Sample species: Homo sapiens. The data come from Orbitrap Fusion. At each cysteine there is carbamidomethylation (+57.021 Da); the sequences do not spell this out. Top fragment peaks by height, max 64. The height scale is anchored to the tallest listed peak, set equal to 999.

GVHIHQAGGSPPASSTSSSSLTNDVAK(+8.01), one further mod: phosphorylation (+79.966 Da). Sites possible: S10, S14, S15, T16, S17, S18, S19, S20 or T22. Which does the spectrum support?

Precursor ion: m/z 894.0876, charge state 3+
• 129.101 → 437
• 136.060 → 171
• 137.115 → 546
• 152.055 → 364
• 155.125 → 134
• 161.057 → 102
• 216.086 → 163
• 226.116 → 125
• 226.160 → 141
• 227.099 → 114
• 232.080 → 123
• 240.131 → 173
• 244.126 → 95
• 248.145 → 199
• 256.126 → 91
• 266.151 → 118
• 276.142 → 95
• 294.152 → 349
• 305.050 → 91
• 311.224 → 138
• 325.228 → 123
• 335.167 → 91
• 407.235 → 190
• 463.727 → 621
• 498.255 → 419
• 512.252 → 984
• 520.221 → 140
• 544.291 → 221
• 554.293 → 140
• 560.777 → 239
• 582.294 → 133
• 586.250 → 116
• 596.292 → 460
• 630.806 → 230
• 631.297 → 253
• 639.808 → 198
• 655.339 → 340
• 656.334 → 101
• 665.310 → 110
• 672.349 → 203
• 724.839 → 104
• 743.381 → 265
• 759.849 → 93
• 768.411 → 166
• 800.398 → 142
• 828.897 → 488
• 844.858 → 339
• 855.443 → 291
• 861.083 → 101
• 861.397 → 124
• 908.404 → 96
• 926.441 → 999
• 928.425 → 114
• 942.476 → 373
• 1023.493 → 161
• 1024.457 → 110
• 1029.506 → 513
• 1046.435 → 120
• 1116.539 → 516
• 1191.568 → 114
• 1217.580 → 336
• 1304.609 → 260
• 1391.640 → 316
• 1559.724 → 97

Result: site S10, GVHIHQAGGS(+79.97)PPASSTSSSSLTNDVAK(+8.01). It is S10, and not S14, that fits y17++ at 828.897, y14 at 1391.640 and y16 at 1559.724. The assignment to S10 agrees with y17++ at 828.897, y13 at 1304.609 and y14 at 1391.640, while the assignment to S15 does not. Looking at y17++ at 828.897, y12 at 1217.580 and y14 at 1391.640, the match is with S10, not with T16.

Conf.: near certain, 99%
Interpreted peaks: a2 = 129.10; y1-H2O = 137.12; y1 = 155.13; y2 = 226.16; internal PAS = 256.13; a3 = 266.15; b3-H2O = 276.14; b3 = 294.15; y3 = 325.23; b4 = 407.24; b10-H3PO4++ = 463.73; b11-H3PO4++ = 512.25; b5 = 544.29; y5 = 554.29; b12-H3PO4++ = 560.78; b13-H3PO4++ = 596.29; b14-H3PO4++ = 639.81; y6 = 655.34; y6 isotope = 656.33; b6 = 672.35; b7 = 743.38; y7 = 768.41; b8 = 800.40; y17++ = 828.90; y8 = 855.44; precursor-H3PO4+++ = 861.40; b10-H3PO4 = 926.44; y9 = 942.48; b11-H3PO4 = 1023.49; y10 = 1029.51; y11 = 1116.54; b13-H3PO4 = 1191.57; y12 = 1217.58; y13 = 1304.61; y14 = 1391.64; y16 = 1559.72